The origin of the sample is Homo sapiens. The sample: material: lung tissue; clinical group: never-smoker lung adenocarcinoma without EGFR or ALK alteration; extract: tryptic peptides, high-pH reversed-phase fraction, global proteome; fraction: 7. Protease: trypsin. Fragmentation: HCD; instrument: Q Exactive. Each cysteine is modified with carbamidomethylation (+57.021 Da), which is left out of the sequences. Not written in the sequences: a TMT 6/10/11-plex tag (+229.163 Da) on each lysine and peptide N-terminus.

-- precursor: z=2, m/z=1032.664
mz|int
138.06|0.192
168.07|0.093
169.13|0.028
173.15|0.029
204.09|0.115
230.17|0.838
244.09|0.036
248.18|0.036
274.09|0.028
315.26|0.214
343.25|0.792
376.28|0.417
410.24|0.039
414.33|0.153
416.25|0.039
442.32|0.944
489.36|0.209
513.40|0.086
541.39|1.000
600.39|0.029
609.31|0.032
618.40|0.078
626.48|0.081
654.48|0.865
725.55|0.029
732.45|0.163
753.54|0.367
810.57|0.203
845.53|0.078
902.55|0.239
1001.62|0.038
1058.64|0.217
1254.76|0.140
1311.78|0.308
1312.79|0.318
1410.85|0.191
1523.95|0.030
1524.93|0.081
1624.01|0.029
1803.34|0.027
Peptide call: LVVLVGPVGVGLNELK
P(correct): 99%
Mods: only the fixed ones; Elemental formula: C91[13C]8H172N20[15N]2O24; Calculated mass: 2063.3124 Da; Explained intensity: 92%; Backbone bonds with an ion: 14 of 15; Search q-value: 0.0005; From protein: MAGUK p55 subfamily member 7 (MPP7, Q5T2T1); Precursor neutral mass: 2063.313 Da
Peak annotations:
230.17,intact tag
244.09,internal NE
315.26,a1
343.25,b1
376.28,y1
410.24,internal PVGVG
414.33,a2
442.32,b2
489.36,y2
513.40,a3
541.39,b3
600.39,y3-H2O
618.40,y3
626.48,a4
654.48,b4
725.55,a5
732.45,y4
753.54,b5
810.57,b6
845.53,y5
902.55,y6
1001.62,y7
1058.64,y8
1254.76,y10
1311.78,y11
1312.79,y11 M+1
1410.85,y12
1523.95,y13